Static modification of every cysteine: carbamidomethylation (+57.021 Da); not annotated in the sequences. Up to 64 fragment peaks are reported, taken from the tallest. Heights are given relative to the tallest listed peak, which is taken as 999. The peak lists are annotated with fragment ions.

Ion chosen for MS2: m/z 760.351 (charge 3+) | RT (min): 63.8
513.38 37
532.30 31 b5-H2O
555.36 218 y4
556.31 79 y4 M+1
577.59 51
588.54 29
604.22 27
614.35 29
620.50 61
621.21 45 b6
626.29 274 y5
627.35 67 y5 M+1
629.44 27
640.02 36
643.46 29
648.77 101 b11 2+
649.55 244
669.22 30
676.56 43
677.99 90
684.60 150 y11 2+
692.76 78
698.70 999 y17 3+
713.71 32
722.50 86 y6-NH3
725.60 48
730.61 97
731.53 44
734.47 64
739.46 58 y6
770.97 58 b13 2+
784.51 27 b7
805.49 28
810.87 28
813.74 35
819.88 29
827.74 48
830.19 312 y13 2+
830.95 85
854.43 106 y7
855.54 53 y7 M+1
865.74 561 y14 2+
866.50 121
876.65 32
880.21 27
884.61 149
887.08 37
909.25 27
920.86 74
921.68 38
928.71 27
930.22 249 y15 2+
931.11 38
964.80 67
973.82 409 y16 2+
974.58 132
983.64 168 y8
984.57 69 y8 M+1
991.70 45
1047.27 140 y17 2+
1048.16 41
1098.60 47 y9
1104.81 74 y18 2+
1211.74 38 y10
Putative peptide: ADFSEAYKRLDEDLAGYCR - 0.99
Modified residues: only the fixed ones
Formula: C98H147N27O34S
Calculated mass: 2278.0324 Da
Explained intensity: 67%
Protein match: 2',3'-cyclic-nucleotide 3'-phosphodiesterase (Cnp, P16330)
Taxon: Mus musculus
Precursor neutral mass: 2278.031 Da

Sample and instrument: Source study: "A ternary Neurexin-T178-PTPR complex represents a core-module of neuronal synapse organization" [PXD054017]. Organisms in this study: Mus musculus and Rattus norvegicus. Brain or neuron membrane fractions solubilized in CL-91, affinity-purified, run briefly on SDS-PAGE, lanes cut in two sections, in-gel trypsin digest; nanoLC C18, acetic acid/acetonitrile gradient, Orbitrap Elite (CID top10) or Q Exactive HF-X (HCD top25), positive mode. Sample details: material: brain membrane fraction; treatment: affinity purification with anti-RTN4R; method: Orbitrap Elite, CID top10. Cleavage enzyme: trypsin. Fragment tolerance: 0.5 m/z.